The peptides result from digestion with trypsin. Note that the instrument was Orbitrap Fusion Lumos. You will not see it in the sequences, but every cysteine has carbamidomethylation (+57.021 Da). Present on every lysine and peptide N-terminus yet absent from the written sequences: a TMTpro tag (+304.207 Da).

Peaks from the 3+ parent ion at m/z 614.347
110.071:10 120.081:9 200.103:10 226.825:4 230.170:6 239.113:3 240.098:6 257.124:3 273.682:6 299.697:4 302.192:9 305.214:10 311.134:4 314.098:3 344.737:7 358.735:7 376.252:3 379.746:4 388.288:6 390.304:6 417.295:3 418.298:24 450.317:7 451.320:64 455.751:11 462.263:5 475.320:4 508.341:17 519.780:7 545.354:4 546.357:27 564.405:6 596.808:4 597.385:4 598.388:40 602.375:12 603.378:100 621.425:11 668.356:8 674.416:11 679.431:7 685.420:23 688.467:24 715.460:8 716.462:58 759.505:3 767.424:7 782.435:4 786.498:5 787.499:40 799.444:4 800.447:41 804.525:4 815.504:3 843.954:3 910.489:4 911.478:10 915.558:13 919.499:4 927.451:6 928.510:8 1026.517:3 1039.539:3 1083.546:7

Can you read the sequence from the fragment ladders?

The precursor is at m/z 614.347, its charge is 3+, and its neutral mass is 1840.019 Da.

y ladder from the C-terminus, baseline water + proton = 19.018:
y1 451.320: +432.302 = K(+304.21)
y2 508.341: +57.021 = G
y3 621.425: +113.084 = L/I
y5 815.504: +194.079 = a gap that fits G + H (order open)
Subtract the last y ion from the whole peptide (MH+): 1025.52 = an open gap

b series (read from the N-terminus; start 1.007, a proton):
b(n) 668.356: +667.349 = an open gap
b(n) 767.424: +99.068 = V
b(n) 927.451: +160.027 = C(+57.02)
b(n) 1026.517: +99.066 = V
b(n) 1083.546: +57.029 = G

Across the two ladders, b 1083.546 to the complement of y 621.425: 137.06 = H

Reading, N- to C-terminus: [gap 667.349]VCVGHLGK (unresolved stretches are given as masses). L is written for L/I.

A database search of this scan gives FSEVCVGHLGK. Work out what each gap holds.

667.349 Da is [+304.2071]-FSE, whose residues add up to 667.350.
The peptide's calculated mass is 1840.016 Da.

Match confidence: confident, 99%
Peak labels: {"451.320": "y1", "508.341": "y2", "621.425": "y3", "379.746": "y4 2+", "815.504": "y5", "668.356": "b3", "767.424": "b4", "927.451": "b5", "1026.517": "b6", "1083.546": "b7", "110.071": "immonium H", "120.081": "immonium F", "305.214": "cleaved tag"}
Probable second peptide in the scan: AVAAGMNPM[+15.9949]DLK (3+), giving b2 475.320, b3 546.357, y2 564.405, b5 674.416, y3 679.431, b7 919.499